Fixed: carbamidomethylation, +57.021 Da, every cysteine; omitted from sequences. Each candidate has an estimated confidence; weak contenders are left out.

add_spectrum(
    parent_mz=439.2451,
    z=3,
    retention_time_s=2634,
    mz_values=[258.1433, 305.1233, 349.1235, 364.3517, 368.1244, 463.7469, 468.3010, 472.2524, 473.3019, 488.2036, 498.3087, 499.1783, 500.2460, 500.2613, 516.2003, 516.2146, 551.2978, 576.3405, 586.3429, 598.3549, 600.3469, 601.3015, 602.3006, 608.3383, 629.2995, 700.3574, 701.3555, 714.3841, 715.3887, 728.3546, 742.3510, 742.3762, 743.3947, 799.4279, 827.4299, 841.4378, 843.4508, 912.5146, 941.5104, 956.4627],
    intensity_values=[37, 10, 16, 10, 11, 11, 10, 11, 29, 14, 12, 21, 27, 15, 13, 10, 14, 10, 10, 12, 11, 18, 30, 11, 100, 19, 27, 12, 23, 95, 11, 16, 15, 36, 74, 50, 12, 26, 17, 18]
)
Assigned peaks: y2-17 258.1433; y4 473.3019; y9^2 551.2978; b5 601.3015
Putative peptide: TLDDREIVVQK [90%]
Modifications: none
Molecular formula: C56H98N16O20
Theoretical neutral mass: 1314.7143 Da
Precursor mass error: -0.7 ppm
Share of listed intensity explained: 11%
Bond coverage: 3 of 10
Observed mass: 1314.713 Da
Order not fixed by the main ion series: T1-L2, D3-R5, E6-I7, V8-K11

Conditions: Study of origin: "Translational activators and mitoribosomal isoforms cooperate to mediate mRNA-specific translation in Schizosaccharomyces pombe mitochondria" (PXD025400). Derived from Schizosaccharomyces pombe 927. Experimental condition: material: mitochondria; extract: anti-cMyc immunoprecipitate. The digest was prepared with trypsin. MS/MS acquired on timsTOF Pro.